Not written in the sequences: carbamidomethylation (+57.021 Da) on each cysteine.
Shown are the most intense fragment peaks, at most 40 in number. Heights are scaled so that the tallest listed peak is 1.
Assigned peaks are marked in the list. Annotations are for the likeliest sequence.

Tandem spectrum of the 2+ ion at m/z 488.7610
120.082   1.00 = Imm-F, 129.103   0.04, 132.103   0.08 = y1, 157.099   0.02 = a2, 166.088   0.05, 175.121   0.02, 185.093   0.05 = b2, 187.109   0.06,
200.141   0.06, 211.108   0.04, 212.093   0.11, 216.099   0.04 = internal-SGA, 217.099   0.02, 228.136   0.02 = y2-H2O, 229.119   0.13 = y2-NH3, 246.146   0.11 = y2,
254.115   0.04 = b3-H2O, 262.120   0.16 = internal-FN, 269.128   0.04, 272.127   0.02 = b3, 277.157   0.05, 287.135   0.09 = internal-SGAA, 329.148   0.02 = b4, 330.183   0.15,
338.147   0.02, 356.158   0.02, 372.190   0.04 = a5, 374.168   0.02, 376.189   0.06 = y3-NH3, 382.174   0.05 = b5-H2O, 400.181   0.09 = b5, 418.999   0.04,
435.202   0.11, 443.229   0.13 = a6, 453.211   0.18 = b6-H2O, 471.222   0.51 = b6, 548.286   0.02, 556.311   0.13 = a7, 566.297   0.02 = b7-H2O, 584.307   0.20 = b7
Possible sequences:
1. PSSGAAIFNL | almost certain, 99%
Calculated mass: 975.5025 Da
Intensity explained: 78%
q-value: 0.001
Stretches of unproven order: P1-S2

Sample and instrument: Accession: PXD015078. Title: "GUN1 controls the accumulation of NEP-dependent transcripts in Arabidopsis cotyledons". The sample material stems from Arabidopsis thaliana. Conditions of this sample: strain: Col-0; genotype: wild type; material: seedlings (cotyledons); treatment: lincomycin; time: 6 days after sowing; extract: soluble protein fraction. For digestion, trypsin was used. Recorded on Q Exactive.